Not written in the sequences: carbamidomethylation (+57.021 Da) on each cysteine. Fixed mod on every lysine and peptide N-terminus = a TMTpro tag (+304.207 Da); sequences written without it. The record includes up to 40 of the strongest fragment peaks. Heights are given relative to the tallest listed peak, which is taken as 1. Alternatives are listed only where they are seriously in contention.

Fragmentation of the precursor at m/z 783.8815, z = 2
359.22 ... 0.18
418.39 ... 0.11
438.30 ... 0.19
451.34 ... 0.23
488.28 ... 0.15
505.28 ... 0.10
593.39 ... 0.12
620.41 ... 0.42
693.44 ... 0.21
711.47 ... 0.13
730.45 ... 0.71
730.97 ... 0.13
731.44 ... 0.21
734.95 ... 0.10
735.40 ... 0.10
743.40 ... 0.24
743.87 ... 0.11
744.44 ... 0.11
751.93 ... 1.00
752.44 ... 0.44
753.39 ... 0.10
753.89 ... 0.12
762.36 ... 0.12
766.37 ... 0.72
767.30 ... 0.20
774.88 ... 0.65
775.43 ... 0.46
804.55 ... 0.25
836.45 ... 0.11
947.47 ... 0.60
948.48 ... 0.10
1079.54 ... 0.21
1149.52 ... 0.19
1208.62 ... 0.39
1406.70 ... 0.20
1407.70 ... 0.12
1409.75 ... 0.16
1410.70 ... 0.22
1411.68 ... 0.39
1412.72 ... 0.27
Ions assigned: y3 (359.22); b1 (418.39); y4 (488.28); b2 (505.28); b3 (620.41); prec-H2O++ (774.88); b5 (836.45); y8 (947.47); y8 iso1 (948.48); b7 (1079.54); y10 (1149.52); b8 (1208.62)
ID: LSDSENEEPSR (prob. 99%)
Theoretical neutral mass: 1565.7494 Da
Taxon: Homo sapiens
Order not shown by the fragments: S4-E5, N6-E7, P9-R11

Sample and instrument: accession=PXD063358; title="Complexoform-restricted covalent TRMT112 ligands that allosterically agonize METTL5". Species sampled: Homo sapiens. The sample: strain: Ramos; material: cells; extract: streptavidin enrichment of probe-labelled proteins (protein-directed ABPP); method: TMT multiplex, MS3, Orbitrap; multiplexed conditions: DMSO or competitors FWG-1A, FWG-1B, FWG-2A, FWG-2B (50 µM, 3 h) followed by alkyne probes FWG-3A, FWG-3B, FWG-4A, FWG-4B (10 µM, 1 h); fraction: 02. Proteins were subjected to digestion with trypsin. Fragmented using CID. Fragment tolerance: 0.5 m/z.